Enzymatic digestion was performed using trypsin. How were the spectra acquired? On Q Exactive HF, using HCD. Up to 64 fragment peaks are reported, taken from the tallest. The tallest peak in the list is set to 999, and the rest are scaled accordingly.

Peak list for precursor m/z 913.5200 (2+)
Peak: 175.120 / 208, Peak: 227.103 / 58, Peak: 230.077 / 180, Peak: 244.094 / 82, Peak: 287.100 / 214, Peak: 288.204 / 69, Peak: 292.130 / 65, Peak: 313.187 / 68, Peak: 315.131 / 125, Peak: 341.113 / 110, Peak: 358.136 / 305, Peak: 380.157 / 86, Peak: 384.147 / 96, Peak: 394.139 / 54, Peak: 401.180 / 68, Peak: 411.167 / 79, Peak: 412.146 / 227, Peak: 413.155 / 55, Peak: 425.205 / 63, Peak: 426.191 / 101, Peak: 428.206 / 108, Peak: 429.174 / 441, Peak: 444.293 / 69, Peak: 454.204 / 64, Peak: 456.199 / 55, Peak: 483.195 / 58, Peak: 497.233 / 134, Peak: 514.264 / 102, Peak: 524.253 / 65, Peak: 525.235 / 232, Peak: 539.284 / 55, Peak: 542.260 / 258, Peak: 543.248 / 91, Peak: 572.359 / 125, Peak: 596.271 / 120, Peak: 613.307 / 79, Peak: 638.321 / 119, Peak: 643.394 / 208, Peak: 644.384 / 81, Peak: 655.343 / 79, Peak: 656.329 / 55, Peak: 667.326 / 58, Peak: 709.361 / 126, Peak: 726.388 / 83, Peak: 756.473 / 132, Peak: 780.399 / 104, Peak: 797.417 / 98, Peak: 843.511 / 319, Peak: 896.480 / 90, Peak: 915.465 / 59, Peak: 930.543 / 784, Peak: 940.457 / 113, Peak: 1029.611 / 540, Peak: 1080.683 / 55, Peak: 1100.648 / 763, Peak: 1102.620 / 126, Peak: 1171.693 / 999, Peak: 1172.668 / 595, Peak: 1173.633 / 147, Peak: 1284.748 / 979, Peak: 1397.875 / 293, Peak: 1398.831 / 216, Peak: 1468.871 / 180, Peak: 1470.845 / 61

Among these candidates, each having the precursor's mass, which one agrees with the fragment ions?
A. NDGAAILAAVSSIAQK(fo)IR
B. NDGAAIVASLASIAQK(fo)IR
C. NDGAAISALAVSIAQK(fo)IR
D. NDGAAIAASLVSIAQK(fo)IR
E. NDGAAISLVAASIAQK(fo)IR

A = NDGAAILAAVSSIAQK(fo)IR. For the b and y ions, the match counts are 23 for A, 15 for B, 15 for C, 15 for D and 15 for E.

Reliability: high
Peak labels: {"y1": 175.120, "b2": 230.077, "int. DGA": 244.094, "b3": 287.100, "y2": 288.204, "int. IAQ": 313.187, "int. DGAA": 315.131, "b4-NH3": 341.113, "b4": 358.136, "a5": 401.180, "b5-H2O": 411.167, "b5-NH3": 412.146, "b5": 429.174, "y3": 444.293, "a6": 514.264, "b6-H2O": 524.253, "b6-NH3": 525.235, "b6": 542.260, "y4": 572.359, "b7-NH3": 638.321, "y5": 643.394, "b7": 655.343, "b8-NH3": 709.361, "b8": 726.388, "y6": 756.473, "b9-NH3": 780.399, "b9": 797.417, "y7": 843.511, "b10": 896.480, "y8": 930.543, "y9": 1029.611, "y10": 1100.648, "y11": 1171.693, "y12": 1284.748, "y13": 1397.875, "y14": 1468.871}